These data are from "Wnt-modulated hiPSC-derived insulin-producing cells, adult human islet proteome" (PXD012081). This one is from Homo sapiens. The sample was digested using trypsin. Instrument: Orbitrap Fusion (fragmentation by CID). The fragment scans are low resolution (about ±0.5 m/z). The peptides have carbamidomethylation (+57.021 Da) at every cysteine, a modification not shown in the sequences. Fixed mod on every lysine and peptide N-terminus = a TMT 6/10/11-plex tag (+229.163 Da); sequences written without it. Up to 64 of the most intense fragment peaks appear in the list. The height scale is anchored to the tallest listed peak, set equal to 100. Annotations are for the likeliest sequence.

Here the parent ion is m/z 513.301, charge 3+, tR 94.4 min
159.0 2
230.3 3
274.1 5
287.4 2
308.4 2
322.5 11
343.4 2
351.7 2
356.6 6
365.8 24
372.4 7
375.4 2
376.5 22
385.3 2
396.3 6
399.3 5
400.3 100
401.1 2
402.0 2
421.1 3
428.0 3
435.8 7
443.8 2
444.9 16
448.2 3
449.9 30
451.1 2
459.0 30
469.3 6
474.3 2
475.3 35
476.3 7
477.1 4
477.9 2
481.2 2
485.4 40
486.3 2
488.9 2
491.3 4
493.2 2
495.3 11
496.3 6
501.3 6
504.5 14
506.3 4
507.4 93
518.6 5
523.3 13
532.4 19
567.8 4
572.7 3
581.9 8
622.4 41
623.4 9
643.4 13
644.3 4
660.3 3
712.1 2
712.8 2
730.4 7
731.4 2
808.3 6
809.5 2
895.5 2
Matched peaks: [(507.4, "parent-H2O(3+)"), (622.4, "y3"), (475.3, "y2"), (449.9, "b5-H2O(2+)"), (459.0, "b5(2+)"), (365.8, "b4(2+)"), (532.4, "b6(2+)"), (643.4, "b3"), (523.3, "b6-H2O(2+)"), (322.5, "b3(2+)"), (623.4, "y3 iso1"), (581.9, "b7(2+)"), (730.4, "b4"), (476.3, "y2 iso1"), (506.3, "b2"), (644.3, "b3 iso1"), (448.2, "y5(2+)"), (731.4, "b4 iso1"), (895.5, "y5"), (159.0, "imm W")]
Potential peptides:
* LYHSWFVK	99%
Mods: only the fixed ones
Chemical formula: C71[13C]8H114N14[15N]2O15
Explained intensity: 52%
Backbone bonds with an ion: 6 of 7
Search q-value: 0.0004
Organism: Homo sapiens
Neutral mass: 1536.881 Da
Order not fixed by the main ion series: L1-Y2